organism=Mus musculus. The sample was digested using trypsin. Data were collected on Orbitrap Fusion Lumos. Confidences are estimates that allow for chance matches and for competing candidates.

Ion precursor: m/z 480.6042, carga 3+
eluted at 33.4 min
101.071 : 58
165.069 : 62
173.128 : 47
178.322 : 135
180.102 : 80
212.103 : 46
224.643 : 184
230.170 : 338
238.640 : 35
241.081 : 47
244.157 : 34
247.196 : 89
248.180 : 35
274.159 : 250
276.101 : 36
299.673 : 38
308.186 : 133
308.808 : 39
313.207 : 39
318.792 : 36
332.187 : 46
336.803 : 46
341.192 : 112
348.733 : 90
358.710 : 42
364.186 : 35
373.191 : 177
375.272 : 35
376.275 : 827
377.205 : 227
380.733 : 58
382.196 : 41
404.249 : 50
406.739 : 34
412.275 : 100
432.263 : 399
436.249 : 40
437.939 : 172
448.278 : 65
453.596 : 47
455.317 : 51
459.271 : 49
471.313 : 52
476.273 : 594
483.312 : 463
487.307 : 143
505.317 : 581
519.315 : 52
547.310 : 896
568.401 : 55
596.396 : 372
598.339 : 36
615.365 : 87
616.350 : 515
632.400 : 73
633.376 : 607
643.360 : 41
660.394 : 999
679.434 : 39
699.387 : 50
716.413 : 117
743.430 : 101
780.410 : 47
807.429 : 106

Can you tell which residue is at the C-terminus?
Residue: lysine (K).

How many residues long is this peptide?
Peptide length = 8 residues.

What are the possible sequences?
[+229.1629]-M[+15.9949]VALM[+15.9949]QEK[+229.1629], probability 99%

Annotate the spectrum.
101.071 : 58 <immonium Q>
165.069 : 62 <?>
173.128 : 47 <?>
178.322 : 135 <?>
180.102 : 80 <?>
212.103 : 46 <?>
224.643 : 184 <?>
230.170 : 338 <intact tag>
238.640 : 35 <?>
241.081 : 47 <?>
244.157 : 34 <y2-H2O++>
247.196 : 89 <?>
248.180 : 35 <?>
274.159 : 250 <?>
276.101 : 36 <internal M[+15.9949]Q>
299.673 : 38 <?>
308.186 : 133 <y3-H2O++>
308.808 : 39 <?>
313.207 : 39 <?>
318.792 : 36 <?>
332.187 : 46 <?>
336.803 : 46 <?>
341.192 : 112 <?>
348.733 : 90 <?>
358.710 : 42 <?>
364.186 : 35 <?>
373.191 : 177 <?>
375.272 : 35 <?>
376.275 : 827 <y1>
377.205 : 227 <b1>
380.733 : 58 <?>
382.196 : 41 <y4-NH3++>
404.249 : 50 <?>
406.739 : 34 <?>
412.275 : 100 <b2-CH4SO>
432.263 : 399 <?>
436.249 : 40 <?>
437.939 : 172 <?>
448.278 : 65 <a2>
453.596 : 47 <?>
455.317 : 51 <?>
459.271 : 49 <precursor-CH4SO+++>
471.313 : 52 <?>
476.273 : 594 <b2>
483.312 : 463 <b3-CH4SO>
487.307 : 143 <y2-H2O>
505.317 : 581 <y2>
519.315 : 52 <a3>
547.310 : 896 <b3>
568.401 : 55 <?>
596.396 : 372 <b4-CH4SO>
598.339 : 36 <?>
615.365 : 87 <y3-H2O>
616.350 : 515 <y3-NH3>
632.400 : 73 <a4>
633.376 : 607 <y3>
643.360 : 41 <?>
660.394 : 999 <b4>
679.434 : 39 <?>
699.387 : 50 <?>
716.413 : 117 <y4-CH4SO>
743.430 : 101 <b5-CH4SO>
780.410 : 47 <y4>
807.429 : 106 <b5>

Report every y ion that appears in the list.
y1, y2, y3 and y4.